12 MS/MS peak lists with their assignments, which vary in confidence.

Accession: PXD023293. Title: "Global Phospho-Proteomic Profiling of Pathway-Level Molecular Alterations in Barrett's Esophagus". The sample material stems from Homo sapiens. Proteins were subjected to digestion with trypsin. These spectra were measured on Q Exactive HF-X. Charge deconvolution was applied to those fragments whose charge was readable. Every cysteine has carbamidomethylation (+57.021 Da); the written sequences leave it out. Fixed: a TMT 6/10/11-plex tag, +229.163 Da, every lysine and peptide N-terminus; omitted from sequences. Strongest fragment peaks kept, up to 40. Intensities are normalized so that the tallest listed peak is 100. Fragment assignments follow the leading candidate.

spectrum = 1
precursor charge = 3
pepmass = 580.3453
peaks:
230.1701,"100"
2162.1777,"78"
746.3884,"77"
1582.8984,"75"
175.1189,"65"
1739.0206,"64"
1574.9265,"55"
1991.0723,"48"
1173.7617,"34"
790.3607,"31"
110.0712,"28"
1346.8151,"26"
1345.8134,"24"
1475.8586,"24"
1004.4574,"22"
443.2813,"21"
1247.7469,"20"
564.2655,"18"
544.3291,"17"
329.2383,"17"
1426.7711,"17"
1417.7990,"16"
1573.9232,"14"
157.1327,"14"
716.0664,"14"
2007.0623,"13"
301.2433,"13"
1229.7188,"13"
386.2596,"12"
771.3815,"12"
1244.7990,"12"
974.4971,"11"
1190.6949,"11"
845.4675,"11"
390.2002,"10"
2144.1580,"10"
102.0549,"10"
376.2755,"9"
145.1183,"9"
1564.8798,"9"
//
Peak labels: 376.2755 (y1 +K), 1739.0206 (precursor), 110.0712 (H immonium), 230.1701 (tag ion)
Peptide call: NFASGHYKK (confidence 0.60); or something unlisted (confidence 0.40)

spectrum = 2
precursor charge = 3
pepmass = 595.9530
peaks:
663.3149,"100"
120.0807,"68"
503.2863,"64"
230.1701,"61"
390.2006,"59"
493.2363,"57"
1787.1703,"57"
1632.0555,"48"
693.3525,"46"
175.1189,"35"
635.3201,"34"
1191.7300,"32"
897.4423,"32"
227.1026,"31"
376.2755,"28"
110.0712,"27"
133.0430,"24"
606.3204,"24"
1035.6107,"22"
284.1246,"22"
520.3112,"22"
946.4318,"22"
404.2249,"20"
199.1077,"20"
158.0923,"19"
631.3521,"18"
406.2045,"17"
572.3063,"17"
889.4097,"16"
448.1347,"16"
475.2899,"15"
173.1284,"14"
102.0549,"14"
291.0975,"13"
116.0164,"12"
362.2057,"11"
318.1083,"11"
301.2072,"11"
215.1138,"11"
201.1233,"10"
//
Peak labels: 175.1189 (y1 +R), 406.2045 (y4 +SSG), 493.2363 (y5 +S), 606.3204 (y6 +L), 693.3525 (y7 +S), 897.4423 (y9 +GF), 390.2006 (b1 +C), 503.2863 (b2 +L), 663.3149 (b3 +C), 889.4097 (b5 +PE), 946.4318 (b6 +G), 158.0923 (y1-NH3), 215.1138 (y2-NH3), 362.2057 (a1), 475.2899 (a2), 635.3201 (a3), 173.1284 (int(SL-CO)), 199.1077 (int(PE-CO)), 201.1233 (int(SL)), 227.1026 (int(PE)), 284.1246 (int(PEG)), 102.0549 (E immonium), 120.0807 (F immonium), 133.0430 (C(cam) immonium), 230.1701 (tag ion)
Peptide call: CLCPEGFSLSSSGR (confidence 0.99)

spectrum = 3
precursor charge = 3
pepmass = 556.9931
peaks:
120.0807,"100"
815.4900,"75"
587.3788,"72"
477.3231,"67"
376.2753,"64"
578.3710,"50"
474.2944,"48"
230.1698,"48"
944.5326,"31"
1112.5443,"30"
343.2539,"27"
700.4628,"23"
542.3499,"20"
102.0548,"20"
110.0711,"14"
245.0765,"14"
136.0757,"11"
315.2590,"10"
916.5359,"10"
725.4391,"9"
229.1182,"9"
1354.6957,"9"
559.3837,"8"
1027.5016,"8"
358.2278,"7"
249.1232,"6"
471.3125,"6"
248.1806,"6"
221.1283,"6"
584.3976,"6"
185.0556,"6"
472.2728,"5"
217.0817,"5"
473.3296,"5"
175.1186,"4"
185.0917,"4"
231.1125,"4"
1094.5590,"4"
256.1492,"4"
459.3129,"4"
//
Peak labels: 376.2753 (y1 +K), 477.3231 (y2 +T), 578.3710 (y3 +T), 725.4391 (y4 +F), 343.2539 (b1 +I), 474.2944 (b2 +M), 587.3788 (b3 +L), 700.4628 (b4 +L), 815.4900 (b5 +D), 944.5326 (b6 +E), 459.3129 (y2-H2O), 315.2590 (a1), 559.3837 (a3), 916.5359 (a6), 217.0817 (int(DE-CO)), 221.1283 (int(FT-CO)), 229.1182 (int(LD)), 231.1125 (int(FT-H2O)), 245.0765 (int(DE)), 249.1232 (int(FT)), 102.0548 (E immonium), 120.0807 (F immonium), 230.1698 (tag ion)
Peptide call: IMLLDEFTTK (confidence 0.99)

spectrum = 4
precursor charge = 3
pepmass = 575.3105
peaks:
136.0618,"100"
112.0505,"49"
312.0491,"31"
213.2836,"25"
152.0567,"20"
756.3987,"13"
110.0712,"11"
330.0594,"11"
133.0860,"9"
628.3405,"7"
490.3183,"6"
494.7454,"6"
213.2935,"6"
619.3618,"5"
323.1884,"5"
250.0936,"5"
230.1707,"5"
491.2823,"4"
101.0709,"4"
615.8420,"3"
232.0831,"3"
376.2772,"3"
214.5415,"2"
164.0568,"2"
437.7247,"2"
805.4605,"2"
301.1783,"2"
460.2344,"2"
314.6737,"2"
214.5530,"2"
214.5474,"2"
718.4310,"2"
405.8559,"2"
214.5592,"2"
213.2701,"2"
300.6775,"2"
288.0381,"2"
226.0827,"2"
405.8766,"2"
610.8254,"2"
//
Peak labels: 376.2772 (y1 +K), 490.3183 (y3 +GG), 619.3618 (y4 +E), 718.4310 (y5 +V), 805.4605 (y6 +S), 491.2823 (b2 +NF), 628.3405 (b3 +H), 314.6737 (b3++), 756.3987 (b4 +Q), 460.2344 (b5++ +Y), 301.1783 (y4-H2O++), 494.7454 (b6-H2O++), 101.0709 (Q immonium), 110.0712 (H immonium), 230.1707 (tag ion)
Peptide call: NFHQYSVEGGK (confidence 0.99)

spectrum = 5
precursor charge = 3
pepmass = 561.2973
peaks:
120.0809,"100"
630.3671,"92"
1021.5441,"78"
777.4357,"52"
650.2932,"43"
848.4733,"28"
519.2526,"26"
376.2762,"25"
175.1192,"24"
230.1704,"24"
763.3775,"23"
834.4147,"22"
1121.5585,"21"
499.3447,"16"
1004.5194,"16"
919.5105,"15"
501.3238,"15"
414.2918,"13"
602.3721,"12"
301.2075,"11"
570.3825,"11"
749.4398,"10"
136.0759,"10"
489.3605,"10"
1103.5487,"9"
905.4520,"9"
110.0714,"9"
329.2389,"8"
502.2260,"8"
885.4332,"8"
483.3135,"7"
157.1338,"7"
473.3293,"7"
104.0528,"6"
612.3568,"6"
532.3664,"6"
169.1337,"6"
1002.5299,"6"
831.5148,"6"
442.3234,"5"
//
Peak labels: 175.1192 (y1 +R), 519.2526 (y4 +NTE), 650.2932 (y5 +M), 763.3775 (y6 +L), 834.4147 (y7 +A), 905.4520 (y8 +A), 301.2075 (b1 +A), 414.2918 (b2 +L), 501.3238 (b3 +S), 630.3671 (b4 +E), 777.4357 (b5 +F), 848.4733 (b6 +A), 919.5105 (b7 +A), 502.2260 (y4-NH3), 483.3135 (b3-H2O), 612.3568 (b4-H2O), 473.3293 (a3), 602.3721 (a4), 749.4398 (a5), 104.0528 (M immonium), 120.0809 (F immonium), 230.1704 (tag ion)
Peptide call: ALSEFAALMNTER (confidence 0.99)

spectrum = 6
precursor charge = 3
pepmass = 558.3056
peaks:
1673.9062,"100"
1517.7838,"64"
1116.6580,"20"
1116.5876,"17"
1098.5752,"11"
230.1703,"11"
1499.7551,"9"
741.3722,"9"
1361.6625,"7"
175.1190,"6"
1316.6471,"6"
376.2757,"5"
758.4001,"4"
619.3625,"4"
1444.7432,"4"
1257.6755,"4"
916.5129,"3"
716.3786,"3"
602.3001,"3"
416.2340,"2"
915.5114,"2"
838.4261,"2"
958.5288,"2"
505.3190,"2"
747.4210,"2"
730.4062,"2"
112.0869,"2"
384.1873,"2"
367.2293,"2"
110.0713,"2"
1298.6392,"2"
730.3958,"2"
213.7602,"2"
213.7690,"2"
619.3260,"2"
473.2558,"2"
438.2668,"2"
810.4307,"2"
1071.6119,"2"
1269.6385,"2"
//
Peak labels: 376.2757 (y1 +K), 505.3190 (y2 +E), 619.3625 (y3 +N), 747.4210 (y4 +Q), 915.5114 (y6 +PA), 1071.6119 (y7 +R), 1257.6755 (y9 +GE), 416.2340 (b2 +GE), 473.2558 (b3 +G), 602.3001 (b4 +E), 758.4001 (b5 +R), 730.3958 (y4-NH3), 741.3722 (b5-NH3), 838.4261 (b6-NH3), 730.4062 (a5), 112.0869 (R-NH3 immonium), 230.1703 (tag ion)
Peptide call: GEGERPAQNEK (confidence 0.90)

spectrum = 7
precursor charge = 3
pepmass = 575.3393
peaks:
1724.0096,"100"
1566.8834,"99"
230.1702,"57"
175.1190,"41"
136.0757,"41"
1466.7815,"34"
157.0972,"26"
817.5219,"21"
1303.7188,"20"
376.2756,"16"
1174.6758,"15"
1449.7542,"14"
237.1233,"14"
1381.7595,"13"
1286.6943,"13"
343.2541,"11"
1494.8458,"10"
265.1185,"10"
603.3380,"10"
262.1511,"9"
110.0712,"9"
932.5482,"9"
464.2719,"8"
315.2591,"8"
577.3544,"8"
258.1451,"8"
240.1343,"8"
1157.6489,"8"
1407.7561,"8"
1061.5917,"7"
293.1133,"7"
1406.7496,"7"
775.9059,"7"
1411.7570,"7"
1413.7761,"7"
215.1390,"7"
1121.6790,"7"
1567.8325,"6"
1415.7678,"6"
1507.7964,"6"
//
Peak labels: 376.2756 (y1 +K), 1121.6790 (y5), 1381.7595 (y7 +ME), 343.2541 (b1 +L), 603.3380 (b3 +ME), 315.2591 (a1), 1724.0096 (precursor), 230.1702 (tag ion)
Peptide call: LMEVCKEK (confidence 0.90)

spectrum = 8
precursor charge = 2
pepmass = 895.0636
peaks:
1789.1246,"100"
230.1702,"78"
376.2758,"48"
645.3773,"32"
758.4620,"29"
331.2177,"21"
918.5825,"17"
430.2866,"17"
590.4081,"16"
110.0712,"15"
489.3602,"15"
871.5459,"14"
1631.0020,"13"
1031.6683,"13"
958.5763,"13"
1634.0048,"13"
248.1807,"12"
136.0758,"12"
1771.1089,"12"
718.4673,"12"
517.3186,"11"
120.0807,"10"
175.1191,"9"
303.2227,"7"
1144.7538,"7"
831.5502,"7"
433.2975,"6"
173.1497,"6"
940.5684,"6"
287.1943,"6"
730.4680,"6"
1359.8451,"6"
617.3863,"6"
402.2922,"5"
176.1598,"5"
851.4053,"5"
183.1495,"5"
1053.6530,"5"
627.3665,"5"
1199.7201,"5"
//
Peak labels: 376.2758 (y1 +K), 489.3602 (y2 +L), 590.4081 (y3 +T), 718.4673 (y4 +Q), 831.5502 (y5 +L), 918.5825 (y6 +S), 1031.6683 (y7 +I), 1144.7538 (y8 +I), 1359.8451 (y10 +SQ), 331.2177 (b1 +T), 430.2866 (b2 +V), 517.3186 (b3 +S), 645.3773 (b4 +Q), 758.4620 (b5 +I), 871.5459 (b6 +I), 958.5763 (b7 +S), 1199.7201 (b9 +LQ), 627.3665 (b4-H2O), 940.5684 (b7-H2O), 1053.6530 (b8-H2O), 303.2227 (a1), 402.2922 (a2), 617.3863 (a4), 730.4680 (a5), 1789.1246 (precursor), 230.1702 (tag ion)
Peptide call: TVSQIISLQTLK (confidence 0.99)

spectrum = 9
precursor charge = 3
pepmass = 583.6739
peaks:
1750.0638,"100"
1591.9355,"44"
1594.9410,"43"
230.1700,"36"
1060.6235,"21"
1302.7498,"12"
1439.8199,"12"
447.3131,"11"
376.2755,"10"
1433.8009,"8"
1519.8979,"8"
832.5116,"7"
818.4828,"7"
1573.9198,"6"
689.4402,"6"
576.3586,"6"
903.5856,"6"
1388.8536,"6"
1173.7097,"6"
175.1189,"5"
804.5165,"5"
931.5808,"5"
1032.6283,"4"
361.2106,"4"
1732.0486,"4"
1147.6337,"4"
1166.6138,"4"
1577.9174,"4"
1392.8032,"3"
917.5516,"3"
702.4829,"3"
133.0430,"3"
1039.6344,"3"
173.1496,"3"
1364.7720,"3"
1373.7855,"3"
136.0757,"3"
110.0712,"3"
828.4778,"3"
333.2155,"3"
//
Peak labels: 175.1189 (y1 +R), 702.4829 (y4 +KLG), 230.1700 (tag ion)
Peptide call: AFQEQVDKLGR (confidence 0.60); or something unlisted (confidence 0.40)

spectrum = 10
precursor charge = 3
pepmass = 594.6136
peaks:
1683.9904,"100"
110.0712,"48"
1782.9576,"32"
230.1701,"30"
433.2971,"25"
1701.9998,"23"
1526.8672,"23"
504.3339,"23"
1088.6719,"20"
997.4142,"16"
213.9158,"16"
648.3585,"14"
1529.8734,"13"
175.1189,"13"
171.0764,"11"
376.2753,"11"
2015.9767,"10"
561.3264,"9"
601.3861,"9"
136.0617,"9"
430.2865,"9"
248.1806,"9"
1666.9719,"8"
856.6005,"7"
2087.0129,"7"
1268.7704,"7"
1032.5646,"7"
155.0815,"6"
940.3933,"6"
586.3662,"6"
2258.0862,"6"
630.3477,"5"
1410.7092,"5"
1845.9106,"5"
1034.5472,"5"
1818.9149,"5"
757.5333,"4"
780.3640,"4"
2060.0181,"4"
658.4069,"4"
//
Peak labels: 175.1189 (y1 +R), 780.3640 (y6), 940.3933 (y7 +C), 997.4142 (y8 +G), 430.2865 (b2 +TV), 561.3264 (b3 +M), 648.3585 (b4 +S), 630.3477 (b4-H2O), 110.0712 (H immonium), 230.1701 (tag ion)
Peptide call: TVMSHGCENFNTR (confidence 0.99)

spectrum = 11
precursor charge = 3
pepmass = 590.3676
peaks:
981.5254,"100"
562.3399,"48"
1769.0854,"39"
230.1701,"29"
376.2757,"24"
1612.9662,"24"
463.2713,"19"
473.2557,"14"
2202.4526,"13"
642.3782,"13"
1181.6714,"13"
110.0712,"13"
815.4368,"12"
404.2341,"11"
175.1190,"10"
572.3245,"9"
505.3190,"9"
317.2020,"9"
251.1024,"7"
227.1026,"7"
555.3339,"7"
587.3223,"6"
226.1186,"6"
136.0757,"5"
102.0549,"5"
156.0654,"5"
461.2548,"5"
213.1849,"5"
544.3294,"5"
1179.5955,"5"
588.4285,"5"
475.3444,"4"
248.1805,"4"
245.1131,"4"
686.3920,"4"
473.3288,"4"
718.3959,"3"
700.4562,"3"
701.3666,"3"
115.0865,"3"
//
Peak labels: 376.2757 (y1 +K), 475.3444 (y2 +V), 588.4285 (y3 +I), 317.2020 (b1 +S), 1181.6714 (b7), 1769.0854 (precursor), 110.0712 (H immonium), 230.1701 (tag ion)
Peptide call: SHKSPADIVK (confidence 0.90)

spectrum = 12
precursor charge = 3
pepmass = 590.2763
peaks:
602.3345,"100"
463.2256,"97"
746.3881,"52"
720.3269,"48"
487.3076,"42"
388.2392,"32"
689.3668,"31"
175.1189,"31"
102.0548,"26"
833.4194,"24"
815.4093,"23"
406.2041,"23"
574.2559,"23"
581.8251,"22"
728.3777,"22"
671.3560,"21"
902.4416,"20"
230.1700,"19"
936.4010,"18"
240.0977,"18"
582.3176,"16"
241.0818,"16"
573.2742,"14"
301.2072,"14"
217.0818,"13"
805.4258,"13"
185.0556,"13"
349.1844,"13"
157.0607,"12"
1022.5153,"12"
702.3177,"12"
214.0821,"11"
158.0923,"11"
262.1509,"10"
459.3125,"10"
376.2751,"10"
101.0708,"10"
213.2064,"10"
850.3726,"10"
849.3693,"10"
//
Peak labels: 175.1189 (y1 +R), 262.1509 (y2 +S), 349.1844 (y3 +S), 406.2041 (y4 +G), 463.2256 (y5 +G), 720.3269 (y7 +EQ), 849.3693 (y8 +E), 936.4010 (y9 +S), 301.2072 (b1 +A), 388.2392 (b2 +S), 487.3076 (b3 +V), 602.3345 (b4 +D), 689.3668 (b5 +S), 746.3881 (b6 +G), 833.4194 (b7 +S), 158.0923 (y1-NH3), 573.2742 (y6-H2O), 574.2559 (y6-NH3), 702.3177 (y7-H2O), 671.3560 (b5-H2O), 728.3777 (b6-H2O), 815.4093 (b7-H2O), 902.4416 (b8-H2O), 459.3125 (a3), 805.4258 (a7), 217.0818 (int(SE)), 101.0708 (Q immonium), 102.0548 (E immonium), 230.1700 (tag ion), 850.3726 (y8 isotope)
Peptide call: ASVDSGSSEEQGGSSR (confidence 0.99)